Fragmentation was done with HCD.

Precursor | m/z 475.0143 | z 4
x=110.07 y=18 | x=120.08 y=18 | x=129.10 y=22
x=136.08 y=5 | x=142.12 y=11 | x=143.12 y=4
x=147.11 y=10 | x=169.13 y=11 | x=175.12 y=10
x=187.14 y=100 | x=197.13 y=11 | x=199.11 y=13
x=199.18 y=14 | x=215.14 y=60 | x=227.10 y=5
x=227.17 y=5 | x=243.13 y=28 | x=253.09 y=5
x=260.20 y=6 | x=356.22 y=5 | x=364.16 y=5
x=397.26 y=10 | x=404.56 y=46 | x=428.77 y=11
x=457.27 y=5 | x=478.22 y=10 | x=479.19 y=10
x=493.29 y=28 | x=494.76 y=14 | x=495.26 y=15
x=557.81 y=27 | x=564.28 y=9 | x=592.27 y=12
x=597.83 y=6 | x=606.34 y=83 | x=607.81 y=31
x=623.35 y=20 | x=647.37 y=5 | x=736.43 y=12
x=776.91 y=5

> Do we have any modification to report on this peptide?
No, none to report.

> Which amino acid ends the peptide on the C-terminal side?
K (lysine).

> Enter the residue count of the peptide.
Residue count: 16.

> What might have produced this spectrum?
TLLELLPEHDLPEHLK (confident)

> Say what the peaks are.
a2	187.14
b2	215.14
y10++	607.81
internal LE	243.13
y1-H2O	129.10
y5	623.35
immonium H	110.07
y8++ 13C	495.26
internal LL-CO	199.18
y8++	494.76
internal PE-CO	199.11
internal PEHDL	592.27
y6	736.43
b2-H2O	197.13
y3	397.26
y1	147.11
internal PEHD	479.19
y2	260.20
internal PEH	364.16
y13-NH3++	776.91
internal HD	253.09
internal LLE	356.22
internal PE	227.10
internal LL	227.17

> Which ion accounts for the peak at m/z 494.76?
The ion y8++ accounts for m/z 494.76: the last 8 residues (HDLPEHLK), charge 2+.

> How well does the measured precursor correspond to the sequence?
A theoretical m/z of 475.0162 puts the error at -4.0 ppm.

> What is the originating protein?
Lactosylceramide alpha-2,3-sialyltransferase (ST3GAL5, Q9UNP4), residues 173 to 188.

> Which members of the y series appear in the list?
y1, y2, y3, y5, y6, y8 and y10.